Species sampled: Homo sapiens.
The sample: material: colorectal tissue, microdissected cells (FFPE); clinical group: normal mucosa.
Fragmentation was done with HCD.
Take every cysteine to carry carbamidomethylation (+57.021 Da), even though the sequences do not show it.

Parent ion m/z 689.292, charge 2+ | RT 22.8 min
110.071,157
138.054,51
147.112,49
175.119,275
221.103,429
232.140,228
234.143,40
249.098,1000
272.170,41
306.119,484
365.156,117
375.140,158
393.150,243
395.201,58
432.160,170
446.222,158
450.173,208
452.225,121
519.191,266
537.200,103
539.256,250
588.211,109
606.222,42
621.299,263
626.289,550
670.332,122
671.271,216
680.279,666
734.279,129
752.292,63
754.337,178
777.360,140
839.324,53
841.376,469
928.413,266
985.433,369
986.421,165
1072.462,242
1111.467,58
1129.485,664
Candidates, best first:
  (pyro)-QHGSGSSQSSGYGR - 99%
Modifications: cyclisation to pyroglutamate on the N-terminus
Elemental formula: C54H80N20O23
Intensity explained: 84%
Bonds covered: 11 of 13
Protein's organism: Homo sapiens
Order taken from the database: Q1-H2, S7-Q8
Fragment annotation:
175.119 → y(1)
232.140 → y(2)
395.201 → y(3)
452.225 → y(4)
539.256 → y(5)
626.289 → y(6)
841.376 → y(8)
928.413 → y(9)
985.433 → y(10)
1072.462 → y(11)
1129.485 → y(12)
249.098 → b(2)
306.119 → b(3)
393.150 → b(4)
450.173 → b(5)
537.200 → b(6)
752.292 → b(8)
839.324 → b(9)
1111.467 → y(12)-H2O
375.140 → b(4)-H2O
432.160 → b(5)-H2O
519.191 → b(6)-H2O
606.222 → b(7)-H2O
734.279 → b(8)-H2O
221.103 → a(2)
365.156 → a(4)
680.279 → precursor-H2O++
110.071 → imm H